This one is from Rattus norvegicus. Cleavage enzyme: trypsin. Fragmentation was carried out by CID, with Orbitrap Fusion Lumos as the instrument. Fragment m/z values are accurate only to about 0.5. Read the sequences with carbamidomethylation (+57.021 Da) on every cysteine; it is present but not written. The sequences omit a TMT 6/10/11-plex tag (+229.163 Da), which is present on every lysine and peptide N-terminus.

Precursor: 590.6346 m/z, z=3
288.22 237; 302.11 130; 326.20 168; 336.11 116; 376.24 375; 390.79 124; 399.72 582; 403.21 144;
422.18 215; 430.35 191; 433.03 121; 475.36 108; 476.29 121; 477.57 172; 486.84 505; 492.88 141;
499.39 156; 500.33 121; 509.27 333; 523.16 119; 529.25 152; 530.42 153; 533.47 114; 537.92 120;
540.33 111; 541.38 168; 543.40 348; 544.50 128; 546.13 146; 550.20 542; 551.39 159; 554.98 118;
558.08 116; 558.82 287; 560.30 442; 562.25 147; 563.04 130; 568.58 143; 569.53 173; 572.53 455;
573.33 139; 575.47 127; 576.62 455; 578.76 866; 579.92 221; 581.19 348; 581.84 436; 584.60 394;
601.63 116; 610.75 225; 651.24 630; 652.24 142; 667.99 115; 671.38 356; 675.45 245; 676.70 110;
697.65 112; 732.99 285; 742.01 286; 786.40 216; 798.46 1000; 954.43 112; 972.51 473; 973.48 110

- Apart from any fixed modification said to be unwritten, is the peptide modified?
  Yes, the following: oxidation on M10.

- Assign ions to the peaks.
  m/z 288.22: y2
m/z 403.21: y3
m/z 550.20: y4
m/z 651.24: y5
m/z 399.72: y6^2
m/z 492.88: y8^2
m/z 430.35: b2
m/z 543.40: b3
m/z 671.38: b4
m/z 786.40: b5
m/z 422.18: b6^2
m/z 972.51: b7
m/z 486.84: b7^2
m/z 560.30: b8^2
m/z 610.75: b9^2
m/z 742.01: b11^2
m/z 675.45: b10-18^2
m/z 732.99: b11-18^2
m/z 798.46: b12^2 or y6
m/z 584.60: precursor-18^3
m/z 544.50: b3 isotope
m/z 551.39: y4 isotope
m/z 652.24: y5 isotope
m/z 973.48: b7 isotope

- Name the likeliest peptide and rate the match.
  SLLQDGEFTM(+15.99)DLR (very strong, 99%)

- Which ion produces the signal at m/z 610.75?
  The signal at m/z 610.75 corresponds to b9^2, namely the first 9 residues (SLLQDGEFT), charge 2+.

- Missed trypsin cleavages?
  None.

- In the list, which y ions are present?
  y2, y3, y4, y5, y6 and y8.